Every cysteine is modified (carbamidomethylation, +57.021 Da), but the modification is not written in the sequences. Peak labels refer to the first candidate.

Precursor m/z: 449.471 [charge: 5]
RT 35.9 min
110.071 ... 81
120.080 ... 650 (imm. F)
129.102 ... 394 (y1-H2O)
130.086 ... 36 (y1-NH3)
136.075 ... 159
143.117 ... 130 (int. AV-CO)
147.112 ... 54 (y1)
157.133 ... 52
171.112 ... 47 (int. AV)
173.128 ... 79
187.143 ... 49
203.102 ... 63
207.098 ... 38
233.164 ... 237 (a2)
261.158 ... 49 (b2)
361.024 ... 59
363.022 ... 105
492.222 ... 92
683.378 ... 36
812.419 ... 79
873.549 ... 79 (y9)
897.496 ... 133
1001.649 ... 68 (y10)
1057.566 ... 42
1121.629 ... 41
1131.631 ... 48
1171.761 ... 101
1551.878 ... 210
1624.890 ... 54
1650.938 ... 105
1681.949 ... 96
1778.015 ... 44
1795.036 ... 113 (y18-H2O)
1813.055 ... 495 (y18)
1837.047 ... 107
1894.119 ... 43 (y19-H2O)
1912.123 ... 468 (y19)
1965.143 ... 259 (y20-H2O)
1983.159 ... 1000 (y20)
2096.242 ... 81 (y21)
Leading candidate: FLAVLRGDAEAVKGKGSGKVLK [very likely]
Calculated monoisotopic mass: 2242.3161 Da
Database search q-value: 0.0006

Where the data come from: The material is from Mus musculus. Experimental condition: extract: 80% acetonitrile supernatant, HLB solid phase extraction, reduced and alkylated peptides. There was no protease digestion in this experiment. Analysis was carried out on Q Exactive.